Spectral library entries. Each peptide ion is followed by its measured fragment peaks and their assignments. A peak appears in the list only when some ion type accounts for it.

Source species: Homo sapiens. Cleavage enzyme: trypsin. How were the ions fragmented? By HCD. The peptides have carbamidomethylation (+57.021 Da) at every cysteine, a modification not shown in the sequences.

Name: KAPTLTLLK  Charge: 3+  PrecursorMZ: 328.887
-----
[129.102,984] [y1-H2O+]
[130.086,447] [y1-NH3+]
[141.102,82] [int(AP-CO)]
[147.113,827] [y1+]
[169.097,74] [int(AP)]
[171.113,113] [int(PT-CO)]
[181.098,157] [int(PT-H2O)]
[183.115,131] [b2-NH3+]
[187.144,686] [y3++]
[190.618,228] [b4-H2O++]
[197.129,88] [int(TL-H2O)]
[199.108,140] [int(PT)]
[215.139,559] [int(TL)]
[242.187,215] [y2-H2O+]
[252.134,114] [int(APT-H2O)]
[260.197,999] [y2+]
[270.144,101] [int(APT)]
[294.180,164] [int(PTL-H2O)]
[312.192,119] [int(PTL)]
[373.281,495] [y3+]
[380.229,705] [b4-H2O+]
[381.212,244] [b4-NH3+]
[384.255,309] [y7-H2O++]
[398.240,502] [b4+]
[456.318,73] [y4-H2O+]
[474.329,919] [y4+]
[493.312,77] [b5-H2O+]
[494.298,92] [b5-NH3+]
[511.325,146] [b5+]
[569.403,132] [y5-H2O+]
[587.413,70] [y5+]
[670.449,246] [y6-H2O+]
-----
Assignment confidence: firm, 99%

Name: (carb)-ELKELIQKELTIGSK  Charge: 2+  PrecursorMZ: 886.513
-----
[129.102,867] [y1-H2O+]
[130.086,138] [y1-NH3+]
[147.112,260] [y1+]
[197.128,169] [int(LT-H2O)]
[199.180,131] [int(LI-CO)]
[215.138,595] [int(LT)]
[225.123,148] [int(EL-H2O)]
[227.175,140] [int(LI)]
[234.144,309] [y2+]
[242.149,167] [int(IQ)]
[243.133,307] [int(EL)]
[291.165,936] [y3+]
[353.216,109] [int(LKE-H2O)]
[371.227,234] [int(LKE)]
[396.222,450] [b3-H2O+]
[397.207,402] [b3-NH3+]
[404.249,534] [y4+]
[414.233,532] [b3+]
[505.296,430] [y5+]
[525.265,399] [b4-H2O+]
[526.247,182] [b4-NH3+]
[543.275,219] [b4+]
[615.375,120] [y11++]
[618.380,350] [y6+]
[639.333,164] [b5-NH3+]
[656.358,139] [b5+]
[679.897,125] [y12++]
[729.414,120] [y7-H2O+]
[743.943,314] [y13++]
[747.422,446] [y7+]
[875.518,626] [y8+]
[877.998,197] [parent-NH3++]
[985.564,183] [y9-H2O+]
[986.551,309] [y9-NH3+]
[1003.574,999] [y9+]
[1116.659,757] [y10+]
[1229.742,514] [y11+]
[1358.783,378] [y12+]
-----
Assignment confidence: good, 90%
Also possible: ELK(carb)ELIQKELTIGSK, speculative, 5%

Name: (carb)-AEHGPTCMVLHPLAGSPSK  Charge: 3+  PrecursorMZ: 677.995
-----
[129.102,213] [y1-H2O+]
[130.086,146] [y1-NH3+]
[133.042,48] [immonium C(cam)]
[147.112,192] [y1+]
[157.096,45] [y3-H2O++]
[183.149,145] [int(PL-CO)]
[195.087,75] [int(HG)]
[211.143,100] [int(PL)]
[216.134,75] [y2-H2O+]
[234.144,111] [y2+]
[235.118,49] [int(HP)]
[249.098,62] [int(EH-H2O)]
[251.150,67] [int(LH)]
[267.108,85] [int(EH)]
[282.180,44] [int(PLA)]
[313.186,81] [y3-H2O+]
[331.196,477] [y3+]
[353.155,56] [a3+]
[378.715,125] [y8++]
[381.150,222] [b3+]
[389.648,84] [b7-H2O++]
[418.228,110] [y4+]
[426.233,176] [int(PLAGS)]
[438.171,206] [b4+]
[438.238,63] [y9-H2O++]
[447.244,80] [y9++]
[457.239,45] [y5-H2O+]
[475.249,133] [y5+]
[546.286,298] [y6+]
[596.967,70] [y17+++]
[636.269,60] [b6+]
[659.369,171] [y7+]
[738.412,185] [y8-H2O+]
[756.422,999] [y8+]
[796.302,155] [b7+]
[797.902,46] [y15++]
[798.403,50] [y15++ isotope]
[826.414,99] [y16++]
[842.384,56] [b16-H2O++]
[875.471,118] [y9-H2O+]
[893.479,173] [y9+]
[894.938,45] [y17++]
[927.341,218] [b8+]
[998.407,47] [a9+]
[1006.559,65] [y10+]
[1026.409,304] [b9+]
[1139.492,159] [b10+]
-----
Assignment confidence: firm, 99%